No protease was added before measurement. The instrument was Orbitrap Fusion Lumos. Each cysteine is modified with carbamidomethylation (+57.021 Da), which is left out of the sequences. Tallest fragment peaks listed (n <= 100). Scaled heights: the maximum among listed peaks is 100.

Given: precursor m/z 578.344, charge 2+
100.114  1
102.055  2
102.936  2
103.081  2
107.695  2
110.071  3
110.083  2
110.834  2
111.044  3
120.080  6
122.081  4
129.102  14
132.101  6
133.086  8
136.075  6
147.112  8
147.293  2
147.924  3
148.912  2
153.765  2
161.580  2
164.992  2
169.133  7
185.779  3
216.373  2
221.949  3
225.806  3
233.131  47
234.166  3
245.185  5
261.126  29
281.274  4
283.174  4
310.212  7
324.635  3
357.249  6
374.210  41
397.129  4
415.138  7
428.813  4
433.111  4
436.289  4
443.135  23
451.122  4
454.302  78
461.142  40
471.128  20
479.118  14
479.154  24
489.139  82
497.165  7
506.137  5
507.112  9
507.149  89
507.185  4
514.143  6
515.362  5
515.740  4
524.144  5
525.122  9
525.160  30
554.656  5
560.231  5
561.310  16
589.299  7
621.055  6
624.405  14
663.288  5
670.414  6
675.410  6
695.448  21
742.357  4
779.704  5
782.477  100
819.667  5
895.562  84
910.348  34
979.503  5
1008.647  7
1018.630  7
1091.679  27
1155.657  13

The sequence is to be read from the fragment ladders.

The neutral mass calculated from the precursor m/z 578.344 and charge 2+ is 1154.673 Da.

y ladder (C-terminus first), start = water + proton (19.018):
y1 147.112: +128.094 = K
y3 357.249: +210.137 = a gap that may be L/I + P (this step gives no order)
y4 454.302: +97.053 = P
y6 624.405: +170.103 = a gap that may be A + V, or G + L/I (this step gives no order)
y7 695.448: +71.043 = A
y8 782.477: +87.029 = S
y9 895.562: +113.085 = L/I
y10 1008.647: +113.085 = L/I
Last y ion to whole peptide (MH+): 147.03 = M(+15.99)

b-ion ladder, read starting at the N-terminus, from a single proton (1.007):
b2 261.126: +260.119 = a gap that may be L/I + M(+15.99), or P + Y (this step gives no order)
b3 374.210: +113.084 = L/I
b 589.299: +215.089 = a gap that may be N + T, or Q + S (this step gives no order)

Between the cleavages of b 589.299 and y 624.405, by the precursor mass: 57.02 = G
Between the cleavages of b 589.299 and y 454.302, by the precursor mass: 113.09 = L/I

So far the sequence reads M[Oxidation]LLSAGLP[210.137 Da]K, with masses in place of the unread parts. Read L as L or I.

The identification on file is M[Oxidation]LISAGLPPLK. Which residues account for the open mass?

The gap of 210.137 is PL, calculated 210.137.
The peptide's calculated mass is 1154.673 Da.

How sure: high
Annotated peaks: 129.102 (y1-H2O) | 147.112 (y1) | 233.131 (a2) | 261.126 (b2) | 310.212 (b3-CH4SO) | 357.249 (y3) | 374.210 (b3) | 436.289 (y4-H2O) | 454.302 (y4) | 561.310 (a6) | 589.299 (b6) | 624.405 (y6) | 695.448 (y7) | 782.477 (y8) | 895.562 (y9) | 1008.647 (y10)